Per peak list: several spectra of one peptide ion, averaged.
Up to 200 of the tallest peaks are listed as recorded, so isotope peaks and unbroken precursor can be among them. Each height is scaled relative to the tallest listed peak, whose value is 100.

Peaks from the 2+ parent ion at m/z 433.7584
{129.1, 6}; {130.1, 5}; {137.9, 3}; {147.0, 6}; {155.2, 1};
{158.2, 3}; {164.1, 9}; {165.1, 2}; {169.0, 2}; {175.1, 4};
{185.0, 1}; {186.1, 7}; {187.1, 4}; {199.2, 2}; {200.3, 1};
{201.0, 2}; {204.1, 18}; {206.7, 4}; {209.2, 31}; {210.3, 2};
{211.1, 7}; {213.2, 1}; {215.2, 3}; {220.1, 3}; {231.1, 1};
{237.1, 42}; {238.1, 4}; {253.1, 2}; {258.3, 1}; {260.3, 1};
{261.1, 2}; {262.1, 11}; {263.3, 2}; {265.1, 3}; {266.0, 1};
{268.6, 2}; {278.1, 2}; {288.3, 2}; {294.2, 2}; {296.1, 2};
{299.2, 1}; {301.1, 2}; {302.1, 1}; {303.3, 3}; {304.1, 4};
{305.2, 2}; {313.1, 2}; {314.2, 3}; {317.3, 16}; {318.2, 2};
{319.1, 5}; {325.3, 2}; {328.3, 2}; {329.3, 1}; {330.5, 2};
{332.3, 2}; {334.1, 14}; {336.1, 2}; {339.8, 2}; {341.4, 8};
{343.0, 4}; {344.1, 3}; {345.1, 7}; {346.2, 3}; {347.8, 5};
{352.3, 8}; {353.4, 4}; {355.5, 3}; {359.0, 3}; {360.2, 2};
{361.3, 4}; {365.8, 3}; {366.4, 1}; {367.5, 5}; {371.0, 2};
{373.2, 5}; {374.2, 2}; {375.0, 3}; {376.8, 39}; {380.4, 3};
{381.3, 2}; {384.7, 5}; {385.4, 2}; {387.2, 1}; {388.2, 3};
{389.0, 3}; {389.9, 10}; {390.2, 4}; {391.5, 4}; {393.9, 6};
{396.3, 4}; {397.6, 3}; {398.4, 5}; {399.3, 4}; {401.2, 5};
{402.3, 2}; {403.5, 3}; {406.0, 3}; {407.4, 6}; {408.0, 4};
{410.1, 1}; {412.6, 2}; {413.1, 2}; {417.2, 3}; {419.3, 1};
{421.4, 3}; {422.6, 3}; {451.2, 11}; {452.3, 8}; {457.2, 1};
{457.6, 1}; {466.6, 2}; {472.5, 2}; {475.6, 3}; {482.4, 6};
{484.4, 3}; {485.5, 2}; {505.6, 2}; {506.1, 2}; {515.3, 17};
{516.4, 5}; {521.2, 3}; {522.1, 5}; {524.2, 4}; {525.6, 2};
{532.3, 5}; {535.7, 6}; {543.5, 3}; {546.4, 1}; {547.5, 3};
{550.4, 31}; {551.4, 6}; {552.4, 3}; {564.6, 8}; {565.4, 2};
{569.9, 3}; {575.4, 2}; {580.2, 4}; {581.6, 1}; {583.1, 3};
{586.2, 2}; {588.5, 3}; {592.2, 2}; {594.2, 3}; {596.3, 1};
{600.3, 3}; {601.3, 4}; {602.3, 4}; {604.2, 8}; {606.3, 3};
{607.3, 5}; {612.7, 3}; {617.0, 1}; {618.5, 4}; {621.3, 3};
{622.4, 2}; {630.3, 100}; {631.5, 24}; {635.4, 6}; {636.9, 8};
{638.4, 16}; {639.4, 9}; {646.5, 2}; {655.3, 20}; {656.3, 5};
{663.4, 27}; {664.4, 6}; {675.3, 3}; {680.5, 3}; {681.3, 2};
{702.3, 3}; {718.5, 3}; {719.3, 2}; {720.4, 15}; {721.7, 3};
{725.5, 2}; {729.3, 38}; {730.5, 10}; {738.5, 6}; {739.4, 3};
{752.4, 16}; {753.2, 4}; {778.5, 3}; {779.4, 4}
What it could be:
- HVDVVLGK - near certain
Modifications: none | Intensity explained: 37% | Protein: E3 ubiquitin-protein ligase listerin (rkr1, O74349) | Stretches of unproven order: none
Assignments: 204.1 [y2] | 317.3 [y3] | 515.3 [y5] | 630.3 [y6] | 729.3 [y7] | 237.1 [b2] | 451.2 [b4] | 550.4 [b5] | 663.4 [b6] | 720.4 [b7] | 334.1 [b3-H2O] | 532.3 [b5-H2O] | 209.2 [a2] | 516.4 [y5 isotope] | 551.4 [b5 isotope] | 664.4 [b6 isotope]

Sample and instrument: The sample analysed here came from Schizosaccharomyces pombe. Fragmentation was carried out by CID. Fragment masses are of low resolution, good to about 0.5 m/z.